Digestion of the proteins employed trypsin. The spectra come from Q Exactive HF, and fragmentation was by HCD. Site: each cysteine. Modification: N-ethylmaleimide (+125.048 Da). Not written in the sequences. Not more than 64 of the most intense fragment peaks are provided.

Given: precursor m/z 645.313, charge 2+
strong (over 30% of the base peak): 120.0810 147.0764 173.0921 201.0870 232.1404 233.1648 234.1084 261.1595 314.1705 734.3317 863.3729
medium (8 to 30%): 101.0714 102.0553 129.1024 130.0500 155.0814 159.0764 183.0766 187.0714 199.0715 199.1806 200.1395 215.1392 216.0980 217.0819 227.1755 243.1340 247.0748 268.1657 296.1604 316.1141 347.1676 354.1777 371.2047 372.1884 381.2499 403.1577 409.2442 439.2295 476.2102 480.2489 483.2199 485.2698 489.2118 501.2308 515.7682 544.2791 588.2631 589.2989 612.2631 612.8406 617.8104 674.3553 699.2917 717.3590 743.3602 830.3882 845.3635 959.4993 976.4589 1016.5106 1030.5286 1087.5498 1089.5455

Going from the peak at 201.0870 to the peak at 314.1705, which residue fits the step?
The spacing comes out at 113.0835. That corresponds to leucine or isoleucine (L/I), residue mass 113.0841.

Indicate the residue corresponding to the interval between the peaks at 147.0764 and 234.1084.
The gap amounts to 87.0320; the matching residue is serine (S) at residue mass 87.0320.

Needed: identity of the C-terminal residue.
Glutamine (Q)

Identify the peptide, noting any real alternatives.
EALLEK(gg)EESQ
Certainty: 99%

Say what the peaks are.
[(101.0714, "immonium Q"), (102.0553, "a1"), (130.0500, "y1-NH3"), (147.0764, "y1"), (173.0921, "a2"), (183.0766, "b2-H2O"), (199.1806, "internal-LL-CO"), (201.0870, "b2"), (215.1392, "internal-LE-CO"), (216.0980, "y2-H2O"), (217.0819, "y2-NH3"), (227.1755, "internal-LL"), (234.1084, "y2"), (243.1340, "internal-LE"), (296.1604, "b3-H2O"), (314.1705, "b3"), (354.1777, "internal-EK(gg)-H2O"), (372.1884, "internal-EK(gg)"), (409.2442, "b4-H2O"), (483.2199, "internal-EK(gg)E-H2O"), (485.2698, "internal-LEK(gg)"), (501.2308, "internal-EK(gg)E"), (588.2631, "internal-K(gg)EES"), (734.3317, "y5"), (845.3635, "y6-H2O"), (863.3729, "y6"), (976.4589, "y7"), (1089.5455, "y8")]

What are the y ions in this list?
y1, y2, y5, y6, y7 and y8.